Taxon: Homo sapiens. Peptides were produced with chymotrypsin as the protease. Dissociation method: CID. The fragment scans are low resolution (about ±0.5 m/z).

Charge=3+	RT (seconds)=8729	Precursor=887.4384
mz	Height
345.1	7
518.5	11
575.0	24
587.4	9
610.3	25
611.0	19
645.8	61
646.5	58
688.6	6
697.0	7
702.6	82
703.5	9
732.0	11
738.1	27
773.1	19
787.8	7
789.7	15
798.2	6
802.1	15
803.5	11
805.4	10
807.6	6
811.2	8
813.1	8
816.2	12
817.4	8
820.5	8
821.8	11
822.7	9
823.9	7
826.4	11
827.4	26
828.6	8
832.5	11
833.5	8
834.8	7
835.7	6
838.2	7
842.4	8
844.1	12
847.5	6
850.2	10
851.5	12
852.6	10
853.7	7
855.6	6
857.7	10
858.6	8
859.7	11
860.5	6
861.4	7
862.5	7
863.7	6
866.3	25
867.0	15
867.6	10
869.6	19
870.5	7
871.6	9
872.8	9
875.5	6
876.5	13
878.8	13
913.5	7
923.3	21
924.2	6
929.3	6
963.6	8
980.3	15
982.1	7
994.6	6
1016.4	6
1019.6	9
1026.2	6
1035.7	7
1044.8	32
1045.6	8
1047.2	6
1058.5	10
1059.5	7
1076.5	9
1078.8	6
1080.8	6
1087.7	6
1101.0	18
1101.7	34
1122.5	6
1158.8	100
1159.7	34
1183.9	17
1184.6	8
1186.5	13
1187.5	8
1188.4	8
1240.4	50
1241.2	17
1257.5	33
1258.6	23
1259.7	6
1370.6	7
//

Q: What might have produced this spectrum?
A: AAHQDRVEQIAAIAQELNELDYY [99%]

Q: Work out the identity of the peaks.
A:
y2 345.1
y6 816.2
y7 929.3
y8 1058.5
y9 1186.5
y10 1257.5
y11 1370.6
b9(2+) 518.5
b10(2+) 575.0
b11(2+) 610.3
b12(2+) 645.8
b13(2+) 702.6
b14(2+) 738.1
b15(2+) 802.1
b16(2+) 866.3
b17(2+) 923.3
b18(2+) 980.3
b19(2+) 1044.8
b20(2+) 1101.0
b21(2+) 1158.8
b21(3+) 773.1
b22(2+) 1240.4
y6-H2O 798.2
y8 M+1 1059.5
y9 M+1 1187.5
y10 M+1 1258.6

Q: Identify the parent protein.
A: Alpha-actinin-1 (ACTN1, P12814), residues 445 to 467; the same sequence is also encoded elsewhere (other genes: 1).

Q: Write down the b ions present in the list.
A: b9, b10, b11, b12, b13, b14, b15, b16, b17, b18, b19, b20, b21 and b22.

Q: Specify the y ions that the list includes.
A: y2, y6, y7, y8, y9, y10 and y11.